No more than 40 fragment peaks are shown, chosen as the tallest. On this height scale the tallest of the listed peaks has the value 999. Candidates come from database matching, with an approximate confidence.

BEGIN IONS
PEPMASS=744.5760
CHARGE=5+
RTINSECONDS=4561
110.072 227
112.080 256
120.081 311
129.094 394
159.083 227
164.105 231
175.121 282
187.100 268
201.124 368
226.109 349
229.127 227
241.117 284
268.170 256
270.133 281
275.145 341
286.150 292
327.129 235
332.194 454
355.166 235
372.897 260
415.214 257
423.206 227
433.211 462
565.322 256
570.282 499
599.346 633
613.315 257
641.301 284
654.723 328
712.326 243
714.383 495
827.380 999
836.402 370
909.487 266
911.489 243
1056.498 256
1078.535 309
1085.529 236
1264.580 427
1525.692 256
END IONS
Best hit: RFEHAADTQNFGEELGRHLEAGDVVILDGPLGAGK
Match confidence: toss-up, 60%
Other candidates: something unlisted (toss-up, 40%)
Marked peaks:
mz,ion
332.194,y4
599.346,y7
714.383,y8
433.211,b3
570.282,b4
827.380,b7
1056.498,b9
415.214,b3-H2O
110.072,imm H
120.081,imm F

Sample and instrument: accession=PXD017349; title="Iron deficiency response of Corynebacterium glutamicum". Biological source: Corynebacterium glutamicum ATCC 13032. The sample: strain: ATCC 13032; genotype: wild type; material: cells; medium: glucose minimal medium; time: late exponential phase; treatment: regular iron; dose: 36 µM iron. The sample was digested using trypsin. Acquired on TripleTOF 6600.